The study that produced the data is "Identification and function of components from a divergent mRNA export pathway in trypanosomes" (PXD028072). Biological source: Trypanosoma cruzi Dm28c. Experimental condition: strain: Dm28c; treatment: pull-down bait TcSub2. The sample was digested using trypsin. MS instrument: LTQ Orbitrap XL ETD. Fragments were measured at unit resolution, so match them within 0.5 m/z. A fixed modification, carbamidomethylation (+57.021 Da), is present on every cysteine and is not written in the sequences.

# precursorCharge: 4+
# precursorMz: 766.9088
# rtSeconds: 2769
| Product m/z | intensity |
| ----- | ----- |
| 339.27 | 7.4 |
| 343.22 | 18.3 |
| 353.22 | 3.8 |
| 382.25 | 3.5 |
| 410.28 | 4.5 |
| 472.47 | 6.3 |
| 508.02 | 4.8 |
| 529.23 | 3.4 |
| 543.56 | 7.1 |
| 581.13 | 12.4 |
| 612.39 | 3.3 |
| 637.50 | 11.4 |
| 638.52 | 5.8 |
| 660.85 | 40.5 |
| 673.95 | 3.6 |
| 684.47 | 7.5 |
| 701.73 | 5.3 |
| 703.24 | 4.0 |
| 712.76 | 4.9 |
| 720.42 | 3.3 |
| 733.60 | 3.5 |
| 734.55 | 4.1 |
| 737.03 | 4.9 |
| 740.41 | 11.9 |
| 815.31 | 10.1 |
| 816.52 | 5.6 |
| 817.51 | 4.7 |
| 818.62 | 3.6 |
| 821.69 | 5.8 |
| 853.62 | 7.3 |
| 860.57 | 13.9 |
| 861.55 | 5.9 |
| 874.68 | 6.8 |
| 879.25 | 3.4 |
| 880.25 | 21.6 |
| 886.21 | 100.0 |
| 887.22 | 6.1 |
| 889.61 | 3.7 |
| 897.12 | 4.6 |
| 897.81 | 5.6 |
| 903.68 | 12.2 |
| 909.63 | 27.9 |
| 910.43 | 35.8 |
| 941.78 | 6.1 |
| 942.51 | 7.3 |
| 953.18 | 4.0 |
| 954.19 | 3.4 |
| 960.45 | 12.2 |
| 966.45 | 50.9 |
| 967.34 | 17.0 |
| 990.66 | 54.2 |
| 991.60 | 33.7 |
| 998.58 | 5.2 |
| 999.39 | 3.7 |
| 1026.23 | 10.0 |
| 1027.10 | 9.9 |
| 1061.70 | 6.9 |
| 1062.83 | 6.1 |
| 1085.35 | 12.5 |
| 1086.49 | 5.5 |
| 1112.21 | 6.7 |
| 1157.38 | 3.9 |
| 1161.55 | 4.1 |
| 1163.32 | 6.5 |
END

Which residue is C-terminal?
Lysine, symbol K.

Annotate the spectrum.
b4 = 339.27, y3 = 343.22, b5 = 410.28, y11²⁺ = 581.13, y12²⁺ = 637.50, y18³⁺ = 660.85, y23-H2O³⁺ = 815.31, y16²⁺ = 860.57, y25³⁺ = 886.21, y26-H2O³⁺ = 903.68, y26³⁺ = 909.63, y9 = 966.45, y9 isotope = 967.34, y18²⁺ = 990.66, y19²⁺ = 1026.23, y20²⁺ = 1061.70, b12 = 1085.35, b12 isotope = 1086.49, y21²⁺ = 1112.21

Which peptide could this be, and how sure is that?
APGLAPPHTTAAPYSETELPPRPAEAVPVK
Probability: 0.99
Next best: none

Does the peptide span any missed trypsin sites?
No.

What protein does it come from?
Flagellum targeting protein kharon1 (TCDM_03483, V5B3K7), residues 157 to 186.

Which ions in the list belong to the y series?
y3, y9, y11, y12, y16, y18, y19, y20, y21, y25 and y26.